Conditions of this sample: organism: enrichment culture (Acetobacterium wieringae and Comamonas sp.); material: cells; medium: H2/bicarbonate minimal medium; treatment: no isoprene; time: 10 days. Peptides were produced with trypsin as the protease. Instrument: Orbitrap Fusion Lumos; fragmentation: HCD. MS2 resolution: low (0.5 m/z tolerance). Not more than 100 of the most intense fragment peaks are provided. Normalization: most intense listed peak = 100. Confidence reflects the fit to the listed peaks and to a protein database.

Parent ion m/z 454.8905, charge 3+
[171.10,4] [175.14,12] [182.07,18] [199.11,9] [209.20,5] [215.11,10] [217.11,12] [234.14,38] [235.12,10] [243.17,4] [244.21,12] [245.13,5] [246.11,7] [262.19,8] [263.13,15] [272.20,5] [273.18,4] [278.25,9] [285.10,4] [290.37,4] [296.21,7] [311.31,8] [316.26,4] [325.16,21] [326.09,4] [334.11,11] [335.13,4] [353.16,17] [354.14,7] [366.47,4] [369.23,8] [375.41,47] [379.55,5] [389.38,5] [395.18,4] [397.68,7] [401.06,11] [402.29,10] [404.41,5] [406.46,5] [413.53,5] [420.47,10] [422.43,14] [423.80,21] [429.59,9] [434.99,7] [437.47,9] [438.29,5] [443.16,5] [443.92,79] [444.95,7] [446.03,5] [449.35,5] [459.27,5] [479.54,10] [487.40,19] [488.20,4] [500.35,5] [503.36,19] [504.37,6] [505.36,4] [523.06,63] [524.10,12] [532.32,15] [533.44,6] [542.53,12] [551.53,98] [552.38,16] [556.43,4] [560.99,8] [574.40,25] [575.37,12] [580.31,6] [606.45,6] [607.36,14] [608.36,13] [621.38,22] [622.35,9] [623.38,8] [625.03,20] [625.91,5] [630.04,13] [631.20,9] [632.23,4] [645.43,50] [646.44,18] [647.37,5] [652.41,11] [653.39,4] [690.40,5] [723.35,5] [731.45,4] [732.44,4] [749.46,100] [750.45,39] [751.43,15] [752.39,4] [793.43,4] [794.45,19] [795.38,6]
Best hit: NFGSAHPEGYRK
How sure: 99%
PTMs: none | Molecular formula: C60H87N19O18 | Monoisotopic mass: 1361.6476 Da | Precursor error: +1.5 ppm | Neutral mass: 1361.650 Da | Order not shown by the fragments: G3-S4, E8-K12
Identified fragments: y6 749.46; y10++ 551.53; y7++ 443.92; y9++ or y4 523.06; y6++ 375.41; y6 isotope 750.45; a2 234.14; y11++ 625.03; y5 652.41; y8++ 479.54; y5 isotope 653.39